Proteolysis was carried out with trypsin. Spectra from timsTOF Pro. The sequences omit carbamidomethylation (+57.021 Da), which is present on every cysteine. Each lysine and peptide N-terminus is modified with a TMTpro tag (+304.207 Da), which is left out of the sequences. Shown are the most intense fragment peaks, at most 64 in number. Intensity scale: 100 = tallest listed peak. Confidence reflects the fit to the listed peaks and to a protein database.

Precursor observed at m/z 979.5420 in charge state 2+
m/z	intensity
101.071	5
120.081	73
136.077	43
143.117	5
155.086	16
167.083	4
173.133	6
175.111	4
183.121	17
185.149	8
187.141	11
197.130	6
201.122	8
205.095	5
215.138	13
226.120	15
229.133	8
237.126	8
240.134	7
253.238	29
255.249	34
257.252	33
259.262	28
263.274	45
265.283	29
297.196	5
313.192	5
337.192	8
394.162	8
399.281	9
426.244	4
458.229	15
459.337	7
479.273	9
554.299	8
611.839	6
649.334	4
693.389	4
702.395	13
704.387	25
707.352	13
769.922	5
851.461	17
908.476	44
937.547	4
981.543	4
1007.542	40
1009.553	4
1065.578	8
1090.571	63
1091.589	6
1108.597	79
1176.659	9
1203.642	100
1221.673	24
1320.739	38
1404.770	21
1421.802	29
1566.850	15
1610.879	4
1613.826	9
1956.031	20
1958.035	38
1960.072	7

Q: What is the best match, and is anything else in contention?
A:
1. SSPQFGVTLVTYELL (prob. 99%)

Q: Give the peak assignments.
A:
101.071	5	Q immonium
120.081	73	F immonium
136.077	43	Y immonium
143.117	5	?
155.086	16	?
167.083	4	?
173.133	6	?
175.111	4	?
183.121	17	?
185.149	8	?
187.141	11	?
197.130	6	?
201.122	8	internal-VT
205.095	5	internal-FG
215.138	13	internal-TL
226.120	15	internal-PQ
229.133	8	?
237.126	8	?
240.134	7	?
253.238	29	?
255.249	34	?
257.252	33	?
259.262	28	?
263.274	45	?
265.283	29	?
297.196	5	?
313.192	5	?
337.192	8	?
394.162	8	internal-TYE
399.281	9	?
426.244	4	?
458.229	15	?
459.337	7	?
479.273	9	b2
554.299	8	?
611.839	6	?
649.334	4	?
693.389	4	?
702.395	13	?
704.387	25	b4
707.352	13	?
769.922	5	?
851.461	17	b5
908.476	44	b6
937.547	4	?
981.543	4	?
1007.542	40	b7
1009.553	4	?
1065.578	8	?
1090.571	63	b8-H2O
1091.589	6	b8-NH3
1108.597	79	b8
1176.659	9	?
1203.642	100	?
1221.673	24	b9
1320.739	38	b10
1404.770	21	b11-NH3
1421.802	29	b11
1566.850	15	y14
1610.879	4	?
1613.826	9	?
1956.031	20	?
1958.035	38	?
1960.072	7	?

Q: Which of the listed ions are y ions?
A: y14.

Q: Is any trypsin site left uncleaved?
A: No site was missed.

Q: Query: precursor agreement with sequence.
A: m/z calculated: 979.5439. Resulting error: -2.0 ppm.